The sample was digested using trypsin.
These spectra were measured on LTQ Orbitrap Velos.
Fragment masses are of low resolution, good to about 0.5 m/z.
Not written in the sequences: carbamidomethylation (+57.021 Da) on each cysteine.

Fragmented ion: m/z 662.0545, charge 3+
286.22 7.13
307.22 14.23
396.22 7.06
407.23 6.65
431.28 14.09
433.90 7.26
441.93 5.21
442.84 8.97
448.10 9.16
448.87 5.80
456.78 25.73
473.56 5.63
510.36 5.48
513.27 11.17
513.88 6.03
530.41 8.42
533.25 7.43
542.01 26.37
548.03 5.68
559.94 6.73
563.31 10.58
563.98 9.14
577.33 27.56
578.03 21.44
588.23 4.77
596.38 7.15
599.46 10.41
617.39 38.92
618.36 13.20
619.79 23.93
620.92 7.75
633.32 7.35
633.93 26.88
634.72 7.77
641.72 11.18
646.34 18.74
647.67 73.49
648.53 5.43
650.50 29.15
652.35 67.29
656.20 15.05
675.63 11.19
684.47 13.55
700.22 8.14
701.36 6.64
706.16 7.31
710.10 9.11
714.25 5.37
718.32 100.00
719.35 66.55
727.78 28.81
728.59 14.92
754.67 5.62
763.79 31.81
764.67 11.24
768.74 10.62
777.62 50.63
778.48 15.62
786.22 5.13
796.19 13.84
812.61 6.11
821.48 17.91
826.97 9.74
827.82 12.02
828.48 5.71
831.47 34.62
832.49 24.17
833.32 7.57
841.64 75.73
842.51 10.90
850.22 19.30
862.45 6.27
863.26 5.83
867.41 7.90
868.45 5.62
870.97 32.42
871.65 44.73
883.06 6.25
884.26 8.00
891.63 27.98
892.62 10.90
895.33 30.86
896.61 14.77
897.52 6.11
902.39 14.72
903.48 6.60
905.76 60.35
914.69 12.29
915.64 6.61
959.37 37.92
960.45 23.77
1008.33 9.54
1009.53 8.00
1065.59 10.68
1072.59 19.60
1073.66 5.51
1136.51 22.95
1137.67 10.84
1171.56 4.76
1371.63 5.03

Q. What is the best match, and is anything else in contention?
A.
* SRVNRLSVLGAITSVQQR: high

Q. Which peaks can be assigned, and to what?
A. {"y6": 718.32, "b16^2+": 841.64, "b17^2+": 905.76, "b15^2+": 777.62, "y5": 617.39, "y9": 959.37, "y7": 831.47, "y16^2+": 870.97, "b14^2+": 727.78, "b11^2+ or y11-H2O^2+": 577.33, "b12^2+": 633.93, "b10^2+": 542.01, "b8^2+ or b13^3+": 456.78, "y9 isotope": 960.45, "y10": 1072.59, "y15^2+": 821.48, "parent-H2O^3+": 656.20, "b17-H2O^2+": 896.61, "y8": 902.39, "b5^2+": 307.22, "y3": 431.28, "b13^2+": 684.47, "y5 isotope": 618.36, "b9^2+ or y4-NH3": 513.27, "y4": 530.41, "y8 isotope": 903.48, "y10 isotope": 1073.66, "y13": 1371.63, "y11": 1171.56}

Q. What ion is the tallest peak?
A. The peak at m/z 718.32 is the ion y6, which here means the last 6 residues (TSVQQR), charge 1+.

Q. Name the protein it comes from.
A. Eukaryotic peptide chain release factor subunit 1 (ETF1, P62495), residues 64 to 81.